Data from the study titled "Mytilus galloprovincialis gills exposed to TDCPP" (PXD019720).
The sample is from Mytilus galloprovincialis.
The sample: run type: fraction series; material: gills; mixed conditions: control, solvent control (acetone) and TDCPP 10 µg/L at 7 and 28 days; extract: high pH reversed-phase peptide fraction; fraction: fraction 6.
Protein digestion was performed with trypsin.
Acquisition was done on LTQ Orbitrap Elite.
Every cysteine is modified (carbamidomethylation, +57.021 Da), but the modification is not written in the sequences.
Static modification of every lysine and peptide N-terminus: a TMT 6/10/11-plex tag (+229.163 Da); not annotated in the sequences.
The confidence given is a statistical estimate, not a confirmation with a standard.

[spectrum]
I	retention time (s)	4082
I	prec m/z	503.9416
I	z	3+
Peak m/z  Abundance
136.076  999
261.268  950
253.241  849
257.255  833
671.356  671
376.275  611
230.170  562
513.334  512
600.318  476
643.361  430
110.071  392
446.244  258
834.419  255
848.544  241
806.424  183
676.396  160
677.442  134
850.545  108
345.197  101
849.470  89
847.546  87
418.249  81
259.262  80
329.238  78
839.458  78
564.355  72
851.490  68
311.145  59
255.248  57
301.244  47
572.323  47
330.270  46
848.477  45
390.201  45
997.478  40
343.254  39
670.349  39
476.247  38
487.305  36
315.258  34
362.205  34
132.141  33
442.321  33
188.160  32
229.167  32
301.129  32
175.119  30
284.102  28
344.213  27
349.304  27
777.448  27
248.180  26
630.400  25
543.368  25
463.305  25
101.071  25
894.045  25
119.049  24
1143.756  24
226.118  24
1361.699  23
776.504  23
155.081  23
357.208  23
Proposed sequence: DTPGAYYHK
Confidence in the match: secure, 99%
Formula: C64[13C]8H106N14[15N]2O19
Calculated mass: 1508.8029 Da
Organism: Mytilus galloprovincialis
Observed mass: 1508.803 Da
Residues the ladder does not order: P3-G4
Identified fragments:
Imm-H	110.071
Imm-Y	136.076
PG internal	155.081
PGA internal	226.118
intact tag	230.170
YH internal	301.129
b(1)	345.197
y(1)	376.275
a(2)	418.249
b(2)	446.244
y(2)	513.334
a(4)	572.323
b(4)	600.318
a(5)	643.361
b(5)	671.356
y(3)	676.396
a(6)	806.424
b(6)	834.419
y(4)	839.458
b(7)	997.478